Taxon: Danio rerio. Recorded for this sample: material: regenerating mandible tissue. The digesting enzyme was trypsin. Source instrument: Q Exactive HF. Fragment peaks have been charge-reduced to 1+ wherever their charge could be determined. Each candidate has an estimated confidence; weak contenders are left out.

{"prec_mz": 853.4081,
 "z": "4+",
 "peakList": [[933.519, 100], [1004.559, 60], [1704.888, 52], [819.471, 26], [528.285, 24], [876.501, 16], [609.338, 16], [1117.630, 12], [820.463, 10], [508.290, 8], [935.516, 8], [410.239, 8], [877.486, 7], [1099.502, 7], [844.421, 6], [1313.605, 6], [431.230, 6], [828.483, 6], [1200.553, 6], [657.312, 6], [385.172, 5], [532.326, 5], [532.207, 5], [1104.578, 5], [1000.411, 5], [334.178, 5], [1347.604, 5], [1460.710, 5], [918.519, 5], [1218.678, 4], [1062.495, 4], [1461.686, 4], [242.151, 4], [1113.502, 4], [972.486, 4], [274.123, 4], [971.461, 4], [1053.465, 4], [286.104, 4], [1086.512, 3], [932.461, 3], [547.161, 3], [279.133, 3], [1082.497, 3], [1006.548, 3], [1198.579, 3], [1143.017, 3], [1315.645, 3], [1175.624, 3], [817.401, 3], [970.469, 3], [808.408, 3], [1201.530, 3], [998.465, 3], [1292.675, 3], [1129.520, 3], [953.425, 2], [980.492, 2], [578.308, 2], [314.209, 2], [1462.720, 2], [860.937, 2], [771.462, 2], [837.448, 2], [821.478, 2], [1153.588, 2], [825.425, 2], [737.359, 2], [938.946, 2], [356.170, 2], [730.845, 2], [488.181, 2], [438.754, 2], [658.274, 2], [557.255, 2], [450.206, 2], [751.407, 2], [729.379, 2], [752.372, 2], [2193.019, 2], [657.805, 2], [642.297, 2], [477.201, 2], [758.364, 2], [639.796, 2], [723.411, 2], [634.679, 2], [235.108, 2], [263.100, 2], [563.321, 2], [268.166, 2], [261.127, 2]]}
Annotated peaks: 235.11: SF internal, 242.15: LAG internal, 268.17: GPI internal, 314.21: b3, 334.18: GIY internal, 410.24: y7^2, 438.75: y8^2, 477.20: DFVD internal, 508.29: y4, 609.34: y5, 657.31: b12^2, 730.85: b13^2, 737.36: b7, 819.47: y7, 876.50: y8, 933.52: y9, 971.46: b9, 1004.56: y10, 1053.47: b19^2, 1082.50: b10-17, 1099.50: b10, 1117.63: y11, 1198.58: b11, 1218.68: y12, 1313.61: b12
Candidates:
#1 SILNN[Deamidated]GHSFQVDFVDDDNSSTLAGGPITGIYR	80%
#2 SILN[Deamidated]NGHSFQVDFVDDDNSSTLAGGPITGIYR	15%
The peaks do not settle the modification site.
Protein: Carbonic anhydrase (cahz, Q92051) | Precursor neutral mass: 3409.603 Da